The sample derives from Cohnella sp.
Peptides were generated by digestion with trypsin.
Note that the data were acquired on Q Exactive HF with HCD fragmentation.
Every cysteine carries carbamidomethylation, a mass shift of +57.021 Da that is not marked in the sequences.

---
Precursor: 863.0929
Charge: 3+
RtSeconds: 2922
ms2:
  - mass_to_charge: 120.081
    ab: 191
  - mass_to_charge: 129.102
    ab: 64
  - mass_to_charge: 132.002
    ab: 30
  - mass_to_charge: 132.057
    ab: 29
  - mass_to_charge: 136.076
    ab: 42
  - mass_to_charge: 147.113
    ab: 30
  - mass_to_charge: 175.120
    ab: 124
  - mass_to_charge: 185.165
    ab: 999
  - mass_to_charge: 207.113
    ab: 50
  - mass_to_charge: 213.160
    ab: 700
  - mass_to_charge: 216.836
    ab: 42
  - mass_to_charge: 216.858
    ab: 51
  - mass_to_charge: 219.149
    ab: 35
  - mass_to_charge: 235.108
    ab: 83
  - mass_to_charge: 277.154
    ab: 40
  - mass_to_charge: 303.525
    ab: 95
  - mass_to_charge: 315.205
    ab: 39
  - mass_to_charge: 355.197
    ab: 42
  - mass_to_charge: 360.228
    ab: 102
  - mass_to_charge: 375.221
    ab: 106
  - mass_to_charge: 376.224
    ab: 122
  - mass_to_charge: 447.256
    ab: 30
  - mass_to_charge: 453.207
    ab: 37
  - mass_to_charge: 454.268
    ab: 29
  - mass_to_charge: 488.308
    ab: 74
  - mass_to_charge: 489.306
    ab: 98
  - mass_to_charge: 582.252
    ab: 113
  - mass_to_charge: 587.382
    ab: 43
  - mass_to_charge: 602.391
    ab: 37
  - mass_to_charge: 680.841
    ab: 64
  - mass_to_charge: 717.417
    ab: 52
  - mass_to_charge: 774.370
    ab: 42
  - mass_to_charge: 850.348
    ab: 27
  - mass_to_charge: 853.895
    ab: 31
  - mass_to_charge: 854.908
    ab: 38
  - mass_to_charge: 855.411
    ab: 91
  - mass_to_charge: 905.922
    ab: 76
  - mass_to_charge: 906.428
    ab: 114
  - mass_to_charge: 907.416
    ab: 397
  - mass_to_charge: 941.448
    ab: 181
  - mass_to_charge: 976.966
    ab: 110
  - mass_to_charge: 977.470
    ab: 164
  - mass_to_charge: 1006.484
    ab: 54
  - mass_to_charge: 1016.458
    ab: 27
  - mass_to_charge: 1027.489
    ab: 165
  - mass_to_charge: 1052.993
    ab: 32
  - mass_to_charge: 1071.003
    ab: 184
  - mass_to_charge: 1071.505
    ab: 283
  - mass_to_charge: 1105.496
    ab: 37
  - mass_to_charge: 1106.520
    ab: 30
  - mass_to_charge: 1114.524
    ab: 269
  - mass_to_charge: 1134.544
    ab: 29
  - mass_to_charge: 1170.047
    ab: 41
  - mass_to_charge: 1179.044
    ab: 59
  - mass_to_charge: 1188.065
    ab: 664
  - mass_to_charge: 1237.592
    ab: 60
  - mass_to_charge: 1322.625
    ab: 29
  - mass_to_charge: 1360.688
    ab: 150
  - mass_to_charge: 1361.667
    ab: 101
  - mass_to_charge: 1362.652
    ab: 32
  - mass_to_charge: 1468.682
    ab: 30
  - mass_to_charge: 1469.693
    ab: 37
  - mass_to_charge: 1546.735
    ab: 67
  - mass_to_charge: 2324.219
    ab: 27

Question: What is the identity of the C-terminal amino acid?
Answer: Arginine, R.

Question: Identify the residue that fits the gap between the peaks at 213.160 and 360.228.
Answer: With a residue mass of 147.068, phenylalanine (F) matches the gap of 147.068.

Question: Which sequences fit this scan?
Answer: IVFSSTAATYGEPEKVPIDEYDR
Est. probability: 99%

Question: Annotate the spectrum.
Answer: 120.081 immonium F; 136.076 immonium Y; 175.120 y1; 185.165 a2; 207.113 FS-CO internal; 213.160 b2; 235.108 FS internal; 355.197 PEK internal; 360.228 b3; 447.256 b4; 453.207 y3; 454.268 PEKV internal; 582.252 y4; 680.841 y11(2+); 855.411 y14(2+); 905.922 y15(2+); 906.428 y15(2+)+i; 907.416 y7; 941.448 y16(2+); 976.966 y17(2+); 977.470 y17(2+)+i; 1006.484 y8; 1027.489 y18(2+); 1071.003 y19(2+); 1071.505 y19(2+)+i; 1114.524 y20(2+); 1179.044 y21-H2O(2+); 1188.065 y21(2+); 1237.592 y22(2+); 1360.688 y11; 1546.735 y13

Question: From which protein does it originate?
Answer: UDP-glucose 4-epimerase (galE, A0ABT6TL47, Cohnella hashimotonis), residues 111 to 133.

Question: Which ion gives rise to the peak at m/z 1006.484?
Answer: You are looking at y8 at m/z 1006.484, which corresponds to the last 8 residues (VPIDEYDR), charge 1+.

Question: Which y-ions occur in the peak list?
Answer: y1, y3, y4, y7, y8, y11, y13, y14, y15, y16, y17, y18, y19, y20, y21 and y22.

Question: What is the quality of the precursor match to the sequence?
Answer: Using the theoretical m/z of 863.0903, one obtains an error of +3.1 ppm.